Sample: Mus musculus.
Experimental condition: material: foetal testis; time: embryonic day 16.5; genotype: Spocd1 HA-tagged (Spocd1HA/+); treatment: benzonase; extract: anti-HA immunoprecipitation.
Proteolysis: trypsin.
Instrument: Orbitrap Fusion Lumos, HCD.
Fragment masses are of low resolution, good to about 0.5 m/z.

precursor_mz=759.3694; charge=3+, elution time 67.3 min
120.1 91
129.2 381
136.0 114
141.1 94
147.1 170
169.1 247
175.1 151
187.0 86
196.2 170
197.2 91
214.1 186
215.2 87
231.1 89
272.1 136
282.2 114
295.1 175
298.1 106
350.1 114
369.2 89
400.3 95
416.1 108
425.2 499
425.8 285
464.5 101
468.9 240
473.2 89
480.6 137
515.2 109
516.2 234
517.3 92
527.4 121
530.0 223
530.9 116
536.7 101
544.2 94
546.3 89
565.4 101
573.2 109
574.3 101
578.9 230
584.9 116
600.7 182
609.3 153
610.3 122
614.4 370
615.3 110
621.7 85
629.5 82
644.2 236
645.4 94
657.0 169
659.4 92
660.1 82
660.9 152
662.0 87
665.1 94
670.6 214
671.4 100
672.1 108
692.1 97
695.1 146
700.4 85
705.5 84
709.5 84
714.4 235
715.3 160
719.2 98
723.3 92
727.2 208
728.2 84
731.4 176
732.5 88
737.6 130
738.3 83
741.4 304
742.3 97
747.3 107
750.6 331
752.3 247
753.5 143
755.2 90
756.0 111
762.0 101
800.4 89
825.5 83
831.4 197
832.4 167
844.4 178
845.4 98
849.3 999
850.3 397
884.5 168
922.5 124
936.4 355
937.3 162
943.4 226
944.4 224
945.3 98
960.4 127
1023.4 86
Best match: KLAC[Carbamidomethyl]SRDEVPALSPGSC[Carbamidomethyl]C[Carbamidomethyl]LR, probability 0.99
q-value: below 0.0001
From protein: Kielin/chordin-like protein (Kcp, Q3U492)
Protein's organism: Mus musculus
Peak identities: y1 175.1, y5 695.1, y6 752.3, y7 849.3, y7^2+ 425.2, y8 936.4, y11^2+ 609.3, y13^2+ 723.3, b4 473.2, b8 960.4, b10^2+ 578.9, b11^2+ 614.4, a2 214.1, b13^2+ or y13-H2O^2+ 714.4, b7 or y7-H2O 831.4, y7 iso1 850.3, y8 iso1 937.3